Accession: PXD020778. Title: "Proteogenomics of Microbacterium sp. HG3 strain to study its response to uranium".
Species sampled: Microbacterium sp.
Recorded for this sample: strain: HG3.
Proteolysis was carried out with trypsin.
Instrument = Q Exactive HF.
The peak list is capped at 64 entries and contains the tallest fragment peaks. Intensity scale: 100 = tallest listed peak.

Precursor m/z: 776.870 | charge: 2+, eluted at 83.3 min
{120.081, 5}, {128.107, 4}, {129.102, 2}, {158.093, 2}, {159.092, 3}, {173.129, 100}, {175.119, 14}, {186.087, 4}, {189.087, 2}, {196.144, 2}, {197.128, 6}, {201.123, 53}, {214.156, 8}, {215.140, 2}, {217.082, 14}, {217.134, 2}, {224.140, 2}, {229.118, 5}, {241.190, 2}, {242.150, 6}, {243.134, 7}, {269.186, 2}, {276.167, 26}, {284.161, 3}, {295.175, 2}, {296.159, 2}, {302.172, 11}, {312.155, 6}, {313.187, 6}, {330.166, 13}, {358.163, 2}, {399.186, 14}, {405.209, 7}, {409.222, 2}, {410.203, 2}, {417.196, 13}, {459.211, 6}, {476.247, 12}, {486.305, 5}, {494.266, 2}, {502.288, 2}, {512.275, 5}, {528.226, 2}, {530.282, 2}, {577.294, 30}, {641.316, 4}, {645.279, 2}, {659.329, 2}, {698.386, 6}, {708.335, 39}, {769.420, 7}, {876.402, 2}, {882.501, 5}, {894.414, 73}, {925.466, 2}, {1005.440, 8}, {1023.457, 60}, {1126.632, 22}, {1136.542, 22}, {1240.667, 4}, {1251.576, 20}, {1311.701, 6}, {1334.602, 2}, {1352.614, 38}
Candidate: SITDLEWMTAETR (99%)
Modifications: none
Formula: C66H105N17O24S
Backbone bonds with an ion: 11 of 12
Observed mass: 1551.725 Da
Order not shown by the fragments: S1-I2
Interpreted peaks:
175.12	y1
276.17	y2
405.21	y3
476.25	y4
577.29	y5
708.34	y6
894.41	y7
1023.46	y8
1136.54	y9
1251.58	y10
1352.61	y11
201.12	b2
302.17	b3
417.20	b4
530.28	b5
659.33	b6
158.09	y1-NH3
876.40	y7-H2O
1005.44	y8-H2O
1334.60	y11-H2O
284.16	b3-H2O
399.19	b4-H2O
512.28	b5-H2O
641.32	b6-H2O
173.13	a2
502.29	a5
189.09	int. TD-CO
197.13	int. IT-H2O
215.14	int. IT
217.08	int. TD
229.12	int. DL
243.13	int. LE
312.16	int. ITD-H2O
330.17	int. ITD
358.16	int. DLE
459.21	int. TDLE
159.09	immonium W